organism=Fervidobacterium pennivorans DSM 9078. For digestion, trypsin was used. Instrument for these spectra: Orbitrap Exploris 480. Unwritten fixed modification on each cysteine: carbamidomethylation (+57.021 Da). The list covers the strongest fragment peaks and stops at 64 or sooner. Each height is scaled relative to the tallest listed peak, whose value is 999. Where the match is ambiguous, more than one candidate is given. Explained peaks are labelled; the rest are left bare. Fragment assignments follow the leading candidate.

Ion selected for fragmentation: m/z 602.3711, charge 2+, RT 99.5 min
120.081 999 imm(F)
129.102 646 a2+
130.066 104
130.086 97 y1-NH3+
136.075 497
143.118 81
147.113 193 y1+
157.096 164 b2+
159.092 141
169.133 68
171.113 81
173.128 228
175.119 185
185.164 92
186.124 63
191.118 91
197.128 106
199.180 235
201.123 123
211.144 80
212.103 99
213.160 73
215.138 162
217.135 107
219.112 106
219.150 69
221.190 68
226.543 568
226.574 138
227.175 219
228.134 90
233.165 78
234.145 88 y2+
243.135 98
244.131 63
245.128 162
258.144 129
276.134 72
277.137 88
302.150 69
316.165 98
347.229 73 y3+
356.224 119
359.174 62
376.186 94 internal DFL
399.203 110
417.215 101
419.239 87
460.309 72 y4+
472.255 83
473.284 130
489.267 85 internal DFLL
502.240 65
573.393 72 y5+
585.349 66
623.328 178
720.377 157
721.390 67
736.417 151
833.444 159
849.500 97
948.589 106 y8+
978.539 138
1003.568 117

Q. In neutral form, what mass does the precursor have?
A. Evaluating 2 × (m/z − 1.00728) gives 1202.728 Da.

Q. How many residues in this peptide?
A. It contains 11 residues.

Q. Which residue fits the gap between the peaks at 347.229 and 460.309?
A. A difference of 113.080 is observed; it matches leucine or isoleucine (L/I), residue mass 113.084.

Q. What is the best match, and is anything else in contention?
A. GVVDFLLLLSK (almost certain)

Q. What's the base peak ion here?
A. The peak at m/z 120.081 comes from imm(F), that is, the immonium ion of phenylalanine.